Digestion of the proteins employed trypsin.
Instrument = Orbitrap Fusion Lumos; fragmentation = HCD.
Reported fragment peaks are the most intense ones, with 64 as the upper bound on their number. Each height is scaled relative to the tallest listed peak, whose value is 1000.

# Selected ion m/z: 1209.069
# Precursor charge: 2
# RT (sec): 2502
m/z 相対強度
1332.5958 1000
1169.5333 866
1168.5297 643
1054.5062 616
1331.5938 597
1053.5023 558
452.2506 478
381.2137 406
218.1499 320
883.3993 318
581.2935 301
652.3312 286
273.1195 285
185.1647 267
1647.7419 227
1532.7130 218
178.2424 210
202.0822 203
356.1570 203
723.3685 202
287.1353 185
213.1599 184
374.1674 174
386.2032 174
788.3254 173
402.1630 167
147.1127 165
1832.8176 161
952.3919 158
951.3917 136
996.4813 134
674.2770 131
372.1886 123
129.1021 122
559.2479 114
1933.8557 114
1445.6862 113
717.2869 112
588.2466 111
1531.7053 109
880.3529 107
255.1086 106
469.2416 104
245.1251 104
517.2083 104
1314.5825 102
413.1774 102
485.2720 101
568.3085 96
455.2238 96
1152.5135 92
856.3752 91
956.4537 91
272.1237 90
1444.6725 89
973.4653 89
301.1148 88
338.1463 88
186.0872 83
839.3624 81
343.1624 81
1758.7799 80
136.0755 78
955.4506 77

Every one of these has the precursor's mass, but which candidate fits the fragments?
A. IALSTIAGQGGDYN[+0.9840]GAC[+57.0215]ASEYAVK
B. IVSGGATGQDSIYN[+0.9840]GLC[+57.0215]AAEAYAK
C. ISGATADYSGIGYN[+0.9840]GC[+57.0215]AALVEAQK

It is B, IVSGGATGQDSIYN[+0.9840]GLC[+57.0215]AAEAYAK. Series b and y, matched ions: 2 for A, 17 for B and 2 for C.

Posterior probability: 99%
Marked peaks:
1169.53 y11 isotope
1168.53 y11
1054.51 y10 isotope
1331.59 y12
1053.50 y10
452.25 y4
381.21 y3
218.15 y2
883.40 y8
581.29 y5
652.33 y6
273.12 internal-SGGA
185.16 a2
202.08 internal-SGG
723.37 y7
287.14 internal-TGQ
213.16 b2
402.16 internal-TGQD
147.11 y1
996.48 y9
129.10 y1-H2O
1445.69 y13 isotope
1531.71 y14
485.27 b6
568.31 b7-H2O
956.45 b11-H2O isotope
272.12 internal-AAE
1444.67 y13
973.47 b11
301.11 internal-GQD
186.09 internal-GQ
343.16 internal-AAEA
136.08 immonium Y
955.45 b11-H2O